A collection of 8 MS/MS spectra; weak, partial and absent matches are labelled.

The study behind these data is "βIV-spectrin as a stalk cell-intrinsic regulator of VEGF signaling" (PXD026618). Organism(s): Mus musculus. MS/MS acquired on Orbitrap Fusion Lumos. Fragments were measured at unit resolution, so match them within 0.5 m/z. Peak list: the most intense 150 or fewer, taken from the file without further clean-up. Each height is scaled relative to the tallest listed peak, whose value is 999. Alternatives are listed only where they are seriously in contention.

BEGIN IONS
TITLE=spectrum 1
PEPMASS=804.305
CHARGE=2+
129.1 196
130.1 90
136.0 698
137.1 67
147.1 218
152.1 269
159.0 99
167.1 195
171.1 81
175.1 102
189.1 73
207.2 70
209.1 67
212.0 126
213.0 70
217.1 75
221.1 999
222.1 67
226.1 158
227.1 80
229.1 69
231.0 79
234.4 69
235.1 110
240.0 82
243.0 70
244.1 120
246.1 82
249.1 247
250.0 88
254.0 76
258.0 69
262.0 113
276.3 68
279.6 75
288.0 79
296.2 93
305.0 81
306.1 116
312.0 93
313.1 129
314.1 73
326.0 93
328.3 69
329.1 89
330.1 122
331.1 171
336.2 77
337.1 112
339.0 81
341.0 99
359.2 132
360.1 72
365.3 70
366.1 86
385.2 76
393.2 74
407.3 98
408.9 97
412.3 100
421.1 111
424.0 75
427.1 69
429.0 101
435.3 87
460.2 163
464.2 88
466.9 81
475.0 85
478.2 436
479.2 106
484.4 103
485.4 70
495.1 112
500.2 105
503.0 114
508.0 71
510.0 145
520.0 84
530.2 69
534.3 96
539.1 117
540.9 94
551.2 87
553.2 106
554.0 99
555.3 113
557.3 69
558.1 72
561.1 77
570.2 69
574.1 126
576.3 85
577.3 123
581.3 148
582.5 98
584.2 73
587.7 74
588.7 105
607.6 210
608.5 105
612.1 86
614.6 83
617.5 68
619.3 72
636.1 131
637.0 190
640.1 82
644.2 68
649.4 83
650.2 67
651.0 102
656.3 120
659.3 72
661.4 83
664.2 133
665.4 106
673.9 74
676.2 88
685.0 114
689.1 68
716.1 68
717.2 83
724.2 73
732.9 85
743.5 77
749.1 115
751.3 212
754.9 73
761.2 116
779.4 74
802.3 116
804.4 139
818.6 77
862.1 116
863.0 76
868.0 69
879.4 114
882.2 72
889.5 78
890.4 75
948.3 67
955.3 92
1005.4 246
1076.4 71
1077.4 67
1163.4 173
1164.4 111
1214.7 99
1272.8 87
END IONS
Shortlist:
* TFSAGS[Phospho]QSSVFS[Phospho]DK, highly likely
* TFSAGSQS[Phospho]SVFS[Phospho]DK, less likely
The site of the modification is ambiguous.
Theoretical neutral mass: 1606.5953 Da
Peak identities, assuming the first:
- y1-H2O+, 129.1
- y1+, 147.1
- a2+, 221.1
- b2-H2O+, 231.0
- b2+, 249.1
- y2+, 262.0
- y3-H3PO4+, 331.1
- b3+, 336.2
- b4+, 407.3
- y3+, 429.0
- b5+, 464.2
- y4-H3PO4+, 478.2
- y4-H3PO4+ isotope, 479.2
- y4+, 576.3
- y5-H3PO4+, 577.3
- y11++, 637.0
- b7-H3PO4+, 661.4
- y6-H3PO4+, 664.2
- y7-H3PO4+, 751.3
- y8-H3PO4+, 879.4

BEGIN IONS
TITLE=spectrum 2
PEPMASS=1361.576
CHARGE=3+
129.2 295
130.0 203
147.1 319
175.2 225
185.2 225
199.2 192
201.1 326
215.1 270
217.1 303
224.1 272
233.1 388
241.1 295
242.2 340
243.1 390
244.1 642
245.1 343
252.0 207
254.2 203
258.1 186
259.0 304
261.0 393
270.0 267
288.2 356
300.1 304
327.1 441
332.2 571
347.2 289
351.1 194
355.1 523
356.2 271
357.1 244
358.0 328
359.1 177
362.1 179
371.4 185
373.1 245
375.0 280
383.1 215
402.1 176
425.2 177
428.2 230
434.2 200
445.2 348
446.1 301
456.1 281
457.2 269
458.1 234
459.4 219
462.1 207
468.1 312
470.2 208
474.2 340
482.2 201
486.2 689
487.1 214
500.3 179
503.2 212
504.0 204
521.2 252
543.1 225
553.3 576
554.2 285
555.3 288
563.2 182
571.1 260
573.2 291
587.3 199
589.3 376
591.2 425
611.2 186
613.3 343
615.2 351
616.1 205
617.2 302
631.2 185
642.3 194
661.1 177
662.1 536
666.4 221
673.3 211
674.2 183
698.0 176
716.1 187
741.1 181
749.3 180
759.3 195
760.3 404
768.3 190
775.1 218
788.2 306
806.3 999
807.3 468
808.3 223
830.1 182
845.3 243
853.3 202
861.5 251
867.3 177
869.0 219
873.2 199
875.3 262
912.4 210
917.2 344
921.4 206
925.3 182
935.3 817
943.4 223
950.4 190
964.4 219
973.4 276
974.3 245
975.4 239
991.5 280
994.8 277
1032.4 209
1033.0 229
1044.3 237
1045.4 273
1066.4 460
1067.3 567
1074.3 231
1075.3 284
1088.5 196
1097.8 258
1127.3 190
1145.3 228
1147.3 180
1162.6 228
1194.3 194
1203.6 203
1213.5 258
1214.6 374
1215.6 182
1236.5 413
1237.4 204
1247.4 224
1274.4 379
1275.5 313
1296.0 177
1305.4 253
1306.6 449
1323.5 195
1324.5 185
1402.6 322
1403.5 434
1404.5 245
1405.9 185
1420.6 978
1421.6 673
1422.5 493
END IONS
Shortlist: no peptide assigned

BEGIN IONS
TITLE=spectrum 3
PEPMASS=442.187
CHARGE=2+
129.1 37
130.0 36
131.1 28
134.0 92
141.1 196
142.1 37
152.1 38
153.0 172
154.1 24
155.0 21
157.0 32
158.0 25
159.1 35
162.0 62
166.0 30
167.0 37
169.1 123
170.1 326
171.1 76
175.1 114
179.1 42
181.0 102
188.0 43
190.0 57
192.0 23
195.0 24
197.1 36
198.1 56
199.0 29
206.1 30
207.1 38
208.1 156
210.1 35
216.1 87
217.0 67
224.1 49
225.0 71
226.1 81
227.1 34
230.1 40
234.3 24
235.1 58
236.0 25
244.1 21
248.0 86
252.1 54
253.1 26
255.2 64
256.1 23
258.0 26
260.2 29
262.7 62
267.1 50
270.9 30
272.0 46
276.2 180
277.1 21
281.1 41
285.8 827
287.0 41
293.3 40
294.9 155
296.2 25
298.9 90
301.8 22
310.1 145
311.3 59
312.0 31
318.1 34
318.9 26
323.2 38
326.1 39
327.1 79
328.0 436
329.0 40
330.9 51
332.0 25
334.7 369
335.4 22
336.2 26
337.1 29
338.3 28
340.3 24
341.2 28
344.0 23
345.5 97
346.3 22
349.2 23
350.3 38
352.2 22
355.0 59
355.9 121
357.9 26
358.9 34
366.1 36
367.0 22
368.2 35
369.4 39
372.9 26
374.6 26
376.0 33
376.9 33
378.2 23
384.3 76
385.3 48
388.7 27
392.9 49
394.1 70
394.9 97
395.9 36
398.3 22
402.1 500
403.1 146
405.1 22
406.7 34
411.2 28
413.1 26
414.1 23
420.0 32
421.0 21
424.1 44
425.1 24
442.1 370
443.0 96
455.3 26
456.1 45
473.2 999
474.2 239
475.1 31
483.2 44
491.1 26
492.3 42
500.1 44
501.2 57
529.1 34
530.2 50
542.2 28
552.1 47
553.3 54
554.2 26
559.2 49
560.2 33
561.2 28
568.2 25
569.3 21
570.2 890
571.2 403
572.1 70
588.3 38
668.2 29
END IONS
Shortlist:
* GGTPAGS[Phospho]TR, highly likely
* GGTPAGST[Phospho]R, less likely
The site of the modification is ambiguous.
Theoretical neutral mass: 882.3597 Da
Peak identities, assuming the first:
- y1+, 175.1
- b3+, 216.1
- y2+, 276.2
- y6++, 334.7
- y4-H3PO4+, 402.1
- y4-H3PO4+ isotope, 403.1
- y5-H3PO4+, 473.2
- y5-H3PO4+ isotope, 474.2
- y6-H3PO4+, 570.2
- y5+, 571.2
- y5+ isotope, 572.1

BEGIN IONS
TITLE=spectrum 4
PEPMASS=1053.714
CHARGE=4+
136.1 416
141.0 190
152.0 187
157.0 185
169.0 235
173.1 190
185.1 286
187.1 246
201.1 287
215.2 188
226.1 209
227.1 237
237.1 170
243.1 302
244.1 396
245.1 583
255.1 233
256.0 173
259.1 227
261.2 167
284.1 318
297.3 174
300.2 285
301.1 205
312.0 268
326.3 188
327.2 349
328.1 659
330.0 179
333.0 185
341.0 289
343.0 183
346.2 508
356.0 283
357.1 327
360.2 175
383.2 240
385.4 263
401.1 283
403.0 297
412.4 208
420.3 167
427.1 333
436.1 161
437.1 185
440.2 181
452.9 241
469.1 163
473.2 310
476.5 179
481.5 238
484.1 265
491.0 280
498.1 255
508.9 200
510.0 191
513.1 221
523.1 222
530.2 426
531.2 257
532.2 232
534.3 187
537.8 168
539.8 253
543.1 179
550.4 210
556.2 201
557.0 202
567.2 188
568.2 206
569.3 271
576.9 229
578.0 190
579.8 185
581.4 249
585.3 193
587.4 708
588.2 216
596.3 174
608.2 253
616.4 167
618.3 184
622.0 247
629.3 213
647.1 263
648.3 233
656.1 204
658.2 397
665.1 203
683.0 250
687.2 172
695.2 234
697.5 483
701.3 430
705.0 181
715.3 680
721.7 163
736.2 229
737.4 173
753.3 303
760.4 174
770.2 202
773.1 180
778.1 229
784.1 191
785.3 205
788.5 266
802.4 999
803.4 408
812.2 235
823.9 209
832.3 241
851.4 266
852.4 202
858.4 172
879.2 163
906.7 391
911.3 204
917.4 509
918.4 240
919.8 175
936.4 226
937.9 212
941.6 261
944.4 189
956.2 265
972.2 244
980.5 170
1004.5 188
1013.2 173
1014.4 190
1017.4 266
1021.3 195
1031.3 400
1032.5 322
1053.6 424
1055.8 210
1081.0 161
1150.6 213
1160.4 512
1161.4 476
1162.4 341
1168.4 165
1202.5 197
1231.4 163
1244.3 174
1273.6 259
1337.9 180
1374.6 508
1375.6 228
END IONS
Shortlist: unassigned

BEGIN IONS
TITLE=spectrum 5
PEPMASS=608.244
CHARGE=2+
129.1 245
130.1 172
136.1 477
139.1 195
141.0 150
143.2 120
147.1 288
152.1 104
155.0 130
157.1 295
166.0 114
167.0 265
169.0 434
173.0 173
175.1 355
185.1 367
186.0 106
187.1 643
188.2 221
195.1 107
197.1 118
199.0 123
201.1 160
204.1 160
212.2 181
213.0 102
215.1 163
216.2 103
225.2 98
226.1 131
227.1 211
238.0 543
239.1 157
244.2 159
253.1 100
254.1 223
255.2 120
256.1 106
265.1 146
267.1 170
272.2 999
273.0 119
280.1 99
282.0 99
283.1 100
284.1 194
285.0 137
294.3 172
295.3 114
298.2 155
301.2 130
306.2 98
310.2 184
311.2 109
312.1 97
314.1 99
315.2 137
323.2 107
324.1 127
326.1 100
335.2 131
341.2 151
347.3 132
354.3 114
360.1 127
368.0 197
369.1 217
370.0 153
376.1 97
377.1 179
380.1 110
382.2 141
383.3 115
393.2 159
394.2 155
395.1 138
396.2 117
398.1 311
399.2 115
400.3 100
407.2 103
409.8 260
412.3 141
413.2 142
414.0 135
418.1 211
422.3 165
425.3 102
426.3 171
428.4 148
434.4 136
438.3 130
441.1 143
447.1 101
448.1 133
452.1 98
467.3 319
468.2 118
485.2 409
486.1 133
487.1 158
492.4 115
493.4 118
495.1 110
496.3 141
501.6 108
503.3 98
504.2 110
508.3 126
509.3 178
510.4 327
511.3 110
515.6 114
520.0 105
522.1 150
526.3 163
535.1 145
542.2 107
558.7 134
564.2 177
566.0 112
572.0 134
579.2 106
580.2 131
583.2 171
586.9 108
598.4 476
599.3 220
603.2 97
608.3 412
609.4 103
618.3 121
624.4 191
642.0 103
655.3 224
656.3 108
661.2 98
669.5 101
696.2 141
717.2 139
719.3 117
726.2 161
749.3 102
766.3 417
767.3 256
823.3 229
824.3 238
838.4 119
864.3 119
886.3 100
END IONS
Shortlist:
* SPS[Phospho]PALSGS[Phospho]PR, highly likely
* S[Phospho]PSPALSGS[Phospho]PR, less likely
The site of the modification is ambiguous.
Theoretical neutral mass: 1214.4734 Da
Peak identities, assuming the first:
- a2+ or y1-H2O+, 157.1
- b2-H2O+, 167.0
- y1+, 175.1
- b2+, 185.1
- b3-H3PO4+ or y2-H2O+, 254.1
- y2+, 272.2
- a3+, 324.1
- y3-H3PO4+, 341.2
- y4-H3PO4+, 398.1
- y4-H3PO4+ isotope, 399.2
- y9-H3PO4++, 467.3
- y5-H3PO4+, 485.2
- y5-H3PO4+ isotope, 486.1
- y4+, 496.3
- y5+, 583.2
- y6-H3PO4+, 598.4
- y7-H3PO4+, 669.5
- y6+, 696.2
- y8-H3PO4+, 766.3
- y8+, 864.3

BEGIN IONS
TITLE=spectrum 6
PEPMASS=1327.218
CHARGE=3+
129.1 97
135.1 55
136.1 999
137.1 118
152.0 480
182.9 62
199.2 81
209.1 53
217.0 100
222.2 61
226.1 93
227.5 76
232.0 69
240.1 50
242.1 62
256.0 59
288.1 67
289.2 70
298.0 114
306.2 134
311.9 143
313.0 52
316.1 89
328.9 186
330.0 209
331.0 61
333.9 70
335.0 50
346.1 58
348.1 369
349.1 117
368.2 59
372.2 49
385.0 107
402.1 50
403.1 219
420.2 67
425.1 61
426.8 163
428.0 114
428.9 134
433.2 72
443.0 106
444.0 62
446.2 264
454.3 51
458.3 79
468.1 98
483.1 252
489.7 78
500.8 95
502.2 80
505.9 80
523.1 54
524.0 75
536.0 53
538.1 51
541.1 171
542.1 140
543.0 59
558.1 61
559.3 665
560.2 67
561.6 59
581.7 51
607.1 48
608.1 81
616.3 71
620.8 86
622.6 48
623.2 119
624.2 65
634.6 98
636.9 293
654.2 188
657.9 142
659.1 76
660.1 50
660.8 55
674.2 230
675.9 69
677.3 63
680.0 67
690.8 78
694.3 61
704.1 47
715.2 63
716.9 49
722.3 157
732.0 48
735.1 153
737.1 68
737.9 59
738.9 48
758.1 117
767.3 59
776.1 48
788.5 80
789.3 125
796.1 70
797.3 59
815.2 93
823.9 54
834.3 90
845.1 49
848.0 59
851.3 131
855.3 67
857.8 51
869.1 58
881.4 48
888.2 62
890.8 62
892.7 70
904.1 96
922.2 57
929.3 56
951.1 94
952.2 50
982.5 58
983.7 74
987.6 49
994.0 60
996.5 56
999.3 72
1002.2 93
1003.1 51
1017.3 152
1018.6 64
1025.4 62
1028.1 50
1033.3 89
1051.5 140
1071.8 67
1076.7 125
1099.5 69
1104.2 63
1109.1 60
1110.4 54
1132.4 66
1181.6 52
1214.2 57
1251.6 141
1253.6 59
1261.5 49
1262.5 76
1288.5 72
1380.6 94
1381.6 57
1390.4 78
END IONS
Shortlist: no peptide assigned

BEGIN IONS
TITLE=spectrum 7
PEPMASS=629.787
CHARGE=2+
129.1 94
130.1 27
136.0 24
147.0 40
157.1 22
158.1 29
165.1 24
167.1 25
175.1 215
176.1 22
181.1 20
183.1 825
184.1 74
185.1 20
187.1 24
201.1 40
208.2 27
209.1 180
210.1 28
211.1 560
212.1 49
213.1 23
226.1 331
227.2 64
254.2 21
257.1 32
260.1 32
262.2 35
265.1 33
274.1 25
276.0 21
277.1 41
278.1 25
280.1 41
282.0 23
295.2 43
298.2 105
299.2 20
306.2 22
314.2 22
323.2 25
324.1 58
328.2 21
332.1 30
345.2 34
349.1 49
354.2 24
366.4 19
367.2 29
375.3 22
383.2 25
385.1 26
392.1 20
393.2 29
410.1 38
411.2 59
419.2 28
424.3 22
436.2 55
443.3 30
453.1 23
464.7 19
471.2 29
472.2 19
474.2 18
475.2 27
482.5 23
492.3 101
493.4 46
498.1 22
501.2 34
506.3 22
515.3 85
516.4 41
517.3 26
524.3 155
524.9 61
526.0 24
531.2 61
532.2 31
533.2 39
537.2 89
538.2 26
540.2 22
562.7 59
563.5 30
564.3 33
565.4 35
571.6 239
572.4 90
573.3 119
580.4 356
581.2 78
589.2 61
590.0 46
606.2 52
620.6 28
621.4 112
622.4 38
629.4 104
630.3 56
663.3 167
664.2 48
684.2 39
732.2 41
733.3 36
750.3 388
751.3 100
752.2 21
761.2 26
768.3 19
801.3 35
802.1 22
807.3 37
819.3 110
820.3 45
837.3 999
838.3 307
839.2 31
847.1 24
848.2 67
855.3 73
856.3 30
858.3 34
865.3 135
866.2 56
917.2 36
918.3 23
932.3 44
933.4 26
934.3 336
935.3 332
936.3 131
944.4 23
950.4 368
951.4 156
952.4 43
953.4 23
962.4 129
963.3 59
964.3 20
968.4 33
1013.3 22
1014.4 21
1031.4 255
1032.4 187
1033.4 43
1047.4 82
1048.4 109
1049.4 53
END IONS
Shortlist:
* LPISSGS[Phospho]TSSSR, more likely than not
* LPISS[Phospho]GSTSSSR, less likely
* LPISSGST[Phospho]SSSR, less likely
* LPISSGSTS[Phospho]SSR, less likely
The site of the modification is ambiguous.
Peak identities, assuming the first:
- y1+, 175.1
- a2+, 183.1
- b2+, 211.1
- y2+, 262.2
- b3-H2O+, 306.2
- y3+, 349.1
- a4+, 383.2
- b4-H2O+, 393.2
- b4+, 411.2
- y4+, 436.2
- y11-H3PO4++, 524.3
- y5+, 537.2
- y5+ isotope, 538.2
- y11++, 573.3
- parent-H3PO4++, 580.4
- y6-H3PO4+, 606.2
- y7-H3PO4+, 663.3
- y7-H3PO4+ isotope, 664.2
- y8-H3PO4+, 750.3
- y8-H3PO4+ isotope, 751.3
- y7+, 761.2
- y9-H3PO4+, 837.3
- y9-H3PO4+ isotope, 838.3
- y9+, 935.3
- y9+ isotope, 936.3
- y10-H3PO4+, 950.4
- y10-H3PO4+ isotope, 951.4
- y10-NH3+, 1031.4
- y10-NH3+ isotope, 1032.4
- y11-H3PO4+, 1047.4
- y10+, 1048.4
- y10+ isotope, 1049.4

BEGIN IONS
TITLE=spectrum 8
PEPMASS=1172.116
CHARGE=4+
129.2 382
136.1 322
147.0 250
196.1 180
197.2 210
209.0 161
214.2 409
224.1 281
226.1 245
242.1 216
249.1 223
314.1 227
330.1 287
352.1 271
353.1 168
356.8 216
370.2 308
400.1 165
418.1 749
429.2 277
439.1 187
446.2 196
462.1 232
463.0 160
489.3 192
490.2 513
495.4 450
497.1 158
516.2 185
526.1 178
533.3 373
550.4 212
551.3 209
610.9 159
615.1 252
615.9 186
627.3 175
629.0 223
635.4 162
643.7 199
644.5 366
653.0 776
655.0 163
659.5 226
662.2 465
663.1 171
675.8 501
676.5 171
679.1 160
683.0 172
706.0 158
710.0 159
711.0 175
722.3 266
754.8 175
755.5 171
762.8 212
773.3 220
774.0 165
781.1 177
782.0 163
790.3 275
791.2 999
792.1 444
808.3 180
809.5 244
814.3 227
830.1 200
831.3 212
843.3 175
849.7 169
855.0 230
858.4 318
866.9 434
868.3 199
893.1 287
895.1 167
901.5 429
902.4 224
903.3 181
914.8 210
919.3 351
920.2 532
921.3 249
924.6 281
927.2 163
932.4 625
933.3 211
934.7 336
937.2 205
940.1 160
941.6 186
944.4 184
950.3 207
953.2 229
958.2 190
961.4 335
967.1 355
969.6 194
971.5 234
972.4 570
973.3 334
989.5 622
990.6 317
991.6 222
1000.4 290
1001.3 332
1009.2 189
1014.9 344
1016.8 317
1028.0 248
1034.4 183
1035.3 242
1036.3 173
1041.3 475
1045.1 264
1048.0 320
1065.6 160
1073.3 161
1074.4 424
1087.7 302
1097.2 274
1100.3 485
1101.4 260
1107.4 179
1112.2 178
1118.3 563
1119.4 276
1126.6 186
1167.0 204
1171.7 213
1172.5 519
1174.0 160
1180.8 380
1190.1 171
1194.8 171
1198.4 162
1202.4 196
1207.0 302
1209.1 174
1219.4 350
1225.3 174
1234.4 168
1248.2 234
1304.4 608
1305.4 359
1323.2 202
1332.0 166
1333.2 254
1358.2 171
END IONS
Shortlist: unassigned